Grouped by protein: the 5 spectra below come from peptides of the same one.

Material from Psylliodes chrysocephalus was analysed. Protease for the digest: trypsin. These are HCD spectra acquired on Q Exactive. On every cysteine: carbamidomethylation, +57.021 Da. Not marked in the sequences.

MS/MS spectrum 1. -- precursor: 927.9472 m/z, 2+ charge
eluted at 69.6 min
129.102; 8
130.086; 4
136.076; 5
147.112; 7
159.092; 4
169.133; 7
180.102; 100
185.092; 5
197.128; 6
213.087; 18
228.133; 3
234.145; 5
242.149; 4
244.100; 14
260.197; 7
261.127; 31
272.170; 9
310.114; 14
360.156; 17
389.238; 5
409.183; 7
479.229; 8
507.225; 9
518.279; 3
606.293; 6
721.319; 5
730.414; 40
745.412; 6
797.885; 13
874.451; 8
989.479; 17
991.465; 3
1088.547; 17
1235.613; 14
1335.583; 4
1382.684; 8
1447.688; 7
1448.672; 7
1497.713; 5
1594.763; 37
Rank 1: LM(ox)PDFFVDENLEEIK
Confidence in the match: 0.99
Fragment matches:
129.102; 8 (y1-H2O)
130.086; 4 (y1-NH3)
136.076; 5 (unassigned)
147.112; 7 (y1)
159.092; 4 (unassigned)
169.133; 7 (unassigned)
180.102; 100 (unassigned)
185.092; 5 (unassigned)
197.128; 6 (b2-CH4SO)
213.087; 18 (unassigned)
228.133; 3 (unassigned)
234.145; 5 (unassigned)
242.149; 4 (unassigned)
244.100; 14 (unassigned)
260.197; 7 (y2)
261.127; 31 (b2)
272.170; 9 (unassigned)
310.114; 14 (unassigned)
360.156; 17 (int PDF)
389.238; 5 (y3)
409.183; 7 (unassigned)
479.229; 8 (unassigned)
507.225; 9 (int PDFF)
518.279; 3 (y4)
606.293; 6 (int PDFFV)
721.319; 5 (int PDFFVD)
730.414; 40 (unassigned)
745.412; 6 (y6)
797.885; 13 (y13 2+)
874.451; 8 (y7)
989.479; 17 (y8)
991.465; 3 (unassigned)
1088.547; 17 (y9)
1235.613; 14 (y10)
1335.583; 4 (unassigned)
1382.684; 8 (y11)
1447.688; 7 (unassigned)
1448.672; 7 (unassigned)
1497.713; 5 (y12)
1594.763; 37 (y13)

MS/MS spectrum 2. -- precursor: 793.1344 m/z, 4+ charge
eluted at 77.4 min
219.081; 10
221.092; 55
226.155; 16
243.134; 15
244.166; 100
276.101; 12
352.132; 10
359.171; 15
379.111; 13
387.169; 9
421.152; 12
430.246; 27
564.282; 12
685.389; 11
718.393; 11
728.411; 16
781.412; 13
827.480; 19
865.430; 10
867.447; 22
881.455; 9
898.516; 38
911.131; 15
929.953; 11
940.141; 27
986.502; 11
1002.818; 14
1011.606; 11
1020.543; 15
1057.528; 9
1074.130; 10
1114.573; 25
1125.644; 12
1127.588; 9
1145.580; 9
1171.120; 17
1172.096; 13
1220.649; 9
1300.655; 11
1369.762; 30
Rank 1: YGMSMCVLGMHEEFKPFNIAVNALWPK
Confidence in the match: 0.99
Fragment matches:
219.081; 10 (int MS)
221.092; 55 (b2)
226.155; 16 (y2-H2O)
243.134; 15 (unassigned)
244.166; 100 (y2)
276.101; 12 (int GMS)
352.132; 10 (b3)
359.171; 15 (int PFN)
379.111; 13 (int SMC)
387.169; 9 (unassigned)
421.152; 12 (b4-H2O)
430.246; 27 (y3)
564.282; 12 (unassigned)
685.389; 11 (y12 2+)
718.393; 11 (unassigned)
728.411; 16 (y6)
781.412; 13 (unassigned)
827.480; 19 (y7)
865.430; 10 (unassigned)
867.447; 22 (y22 3+)
881.455; 9 (unassigned)
898.516; 38 (y8)
911.131; 15 (y23 3+)
929.953; 11 (unassigned)
940.141; 27 (y24 3+)
986.502; 11 (unassigned)
1002.818; 14 (y26 3+)
1011.606; 11 (y9)
1020.543; 15 (y17 2+)
1057.528; 9 (unassigned)
1074.130; 10 (unassigned)
1114.573; 25 (y19 2+)
1125.644; 12 (y10)
1127.588; 9 (unassigned)
1145.580; 9 (unassigned)
1171.120; 17 (y20 2+)
1172.096; 13 (unassigned)
1220.649; 9 (y21 2+)
1300.655; 11 (y22 2+)
1369.762; 30 (y12)

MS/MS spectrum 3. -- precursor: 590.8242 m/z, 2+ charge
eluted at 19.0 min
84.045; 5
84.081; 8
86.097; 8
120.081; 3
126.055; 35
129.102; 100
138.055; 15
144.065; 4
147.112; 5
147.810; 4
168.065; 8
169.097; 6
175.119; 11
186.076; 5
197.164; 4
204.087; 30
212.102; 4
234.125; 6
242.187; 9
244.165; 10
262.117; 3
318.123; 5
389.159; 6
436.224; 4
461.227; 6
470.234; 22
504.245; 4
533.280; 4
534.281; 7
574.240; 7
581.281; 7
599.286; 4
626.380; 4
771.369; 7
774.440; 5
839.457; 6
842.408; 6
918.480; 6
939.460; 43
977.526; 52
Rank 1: IKPATAYMTGK
Confidence in the match: 0.99
Fragment matches:
84.045; 5 (unassigned)
84.081; 8 (K-NH3 immonium)
86.097; 8 (L/I immonium)
120.081; 3 (unassigned)
126.055; 35 (unassigned)
129.102; 100 (y1-H2O)
138.055; 15 (unassigned)
144.065; 4 (unassigned)
147.112; 5 (y1)
147.810; 4 (unassigned)
168.065; 8 (unassigned)
169.097; 6 (unassigned)
175.119; 11 (unassigned)
186.076; 5 (unassigned)
197.164; 4 (unassigned)
204.087; 30 (unassigned)
212.102; 4 (unassigned)
234.125; 6 (unassigned)
242.187; 9 (b2)
244.165; 10 (unassigned)
262.117; 3 (unassigned)
318.123; 5 (unassigned)
389.159; 6 (unassigned)
436.224; 4 (y4)
461.227; 6 (y9-H2O 2+)
470.234; 22 (y9 2+)
504.245; 4 (int PATAY)
533.280; 4 (unassigned)
534.281; 7 (y10 2+)
574.240; 7 (unassigned)
581.281; 7 (y5-H2O)
599.286; 4 (y5)
626.380; 4 (unassigned)
771.369; 7 (y7)
774.440; 5 (unassigned)
839.457; 6 (unassigned)
842.408; 6 (y8)
918.480; 6 (unassigned)
939.460; 43 (y9)
977.526; 52 (unassigned)

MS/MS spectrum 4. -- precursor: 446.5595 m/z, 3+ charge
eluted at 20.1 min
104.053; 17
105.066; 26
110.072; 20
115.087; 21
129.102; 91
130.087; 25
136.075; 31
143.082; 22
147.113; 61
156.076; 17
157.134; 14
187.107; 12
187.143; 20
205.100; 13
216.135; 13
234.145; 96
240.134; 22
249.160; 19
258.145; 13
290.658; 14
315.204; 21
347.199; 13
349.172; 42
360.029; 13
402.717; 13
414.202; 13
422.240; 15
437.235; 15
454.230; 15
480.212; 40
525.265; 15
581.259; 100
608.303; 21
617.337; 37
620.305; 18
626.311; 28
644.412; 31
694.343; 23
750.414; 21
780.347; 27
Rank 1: EKVDATLTMDSK
Confidence in the match: 0.99
Fragment matches:
104.053; 17 (M immonium)
105.066; 26 (unassigned)
110.072; 20 (unassigned)
115.087; 21 (unassigned)
129.102; 91 (y1-H2O)
130.087; 25 (y1-NH3)
136.075; 31 (unassigned)
143.082; 22 (unassigned)
147.113; 61 (y1)
156.076; 17 (unassigned)
157.134; 14 (unassigned)
187.107; 12 (unassigned)
187.143; 20 (unassigned)
205.100; 13 (unassigned)
216.135; 13 (y2-H2O)
234.145; 96 (y2)
240.134; 22 (b2-H2O)
249.160; 19 (unassigned)
258.145; 13 (b2)
290.658; 14 (unassigned)
315.204; 21 (unassigned)
347.199; 13 (unassigned)
349.172; 42 (y3)
360.029; 13 (unassigned)
402.717; 13 (unassigned)
414.202; 13 (unassigned)
422.240; 15 (unassigned)
437.235; 15 (unassigned)
454.230; 15 (b4-H2O)
480.212; 40 (y4)
525.265; 15 (b5-H2O)
581.259; 100 (y5)
608.303; 21 (unassigned)
617.337; 37 (unassigned)
620.305; 18 (unassigned)
626.311; 28 (b6-H2O)
644.412; 31 (unassigned)
694.343; 23 (y6)
750.414; 21 (unassigned)
780.347; 27 (unassigned)

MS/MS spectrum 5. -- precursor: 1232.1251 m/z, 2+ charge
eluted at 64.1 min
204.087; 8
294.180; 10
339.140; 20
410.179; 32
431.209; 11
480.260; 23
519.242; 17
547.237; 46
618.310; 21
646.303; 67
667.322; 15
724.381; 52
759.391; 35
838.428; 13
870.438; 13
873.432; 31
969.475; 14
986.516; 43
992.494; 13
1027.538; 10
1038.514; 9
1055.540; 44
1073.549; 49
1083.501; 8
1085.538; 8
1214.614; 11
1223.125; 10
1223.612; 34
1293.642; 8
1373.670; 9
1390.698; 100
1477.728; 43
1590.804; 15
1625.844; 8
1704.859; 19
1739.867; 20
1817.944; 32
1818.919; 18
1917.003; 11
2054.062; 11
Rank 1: SNHAHVLNLSPPLNMNPFWFK
Confidence in the match: 0.99
Fragment matches:
204.087; 8 (unassigned)
294.180; 10 (y2)
339.140; 20 (b3)
410.179; 32 (b4)
431.209; 11 (int PFW)
480.260; 23 (y3)
519.242; 17 (a5)
547.237; 46 (b5)
618.310; 21 (a6)
646.303; 67 (b6)
667.322; 15 (int PPLNMN)
724.381; 52 (y5)
759.391; 35 (b7)
838.428; 13 (y6)
870.438; 13 (b16 2+)
873.432; 31 (b8)
969.475; 14 (y7)
986.516; 43 (b9)
992.494; 13 (b18 2+)
1027.538; 10 (y17 2+)
1038.514; 9 (unassigned)
1055.540; 44 (b10-H2O)
1073.549; 49 (b10)
1083.501; 8 (y8)
1085.538; 8 (b19 2+)
1214.614; 11 (unassigned)
1223.125; 10 (parent-H2O 2+)
1223.612; 34 (parent-NH3 2+)
1293.642; 8 (y10)
1373.670; 9 (y11-NH3)
1390.698; 100 (y11)
1477.728; 43 (y12)
1590.804; 15 (y13)
1625.844; 8 (unassigned)
1704.859; 19 (y14)
1739.867; 20 (b16)
1817.944; 32 (y15)
1818.919; 18 (b17-H2O)
1917.003; 11 (y16)
2054.062; 11 (y17)

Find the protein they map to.
Hydroxysteroid dehydrogenase-like protein 2 (PSYICH_LOCUS8619, A0A9P0GF12).

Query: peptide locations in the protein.
SNHAHVLNLSPPLNMNPFWFK (142-162), YGMSMCVLGMHEEFKPFNIAVNALWPK (172-198), LMPDFFVDENLEEIK (271-285), EKVDATLTMDSK (361-372), IKPATAYMTGK (382-392).

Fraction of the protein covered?
86 of 416 amino acid residues (21%).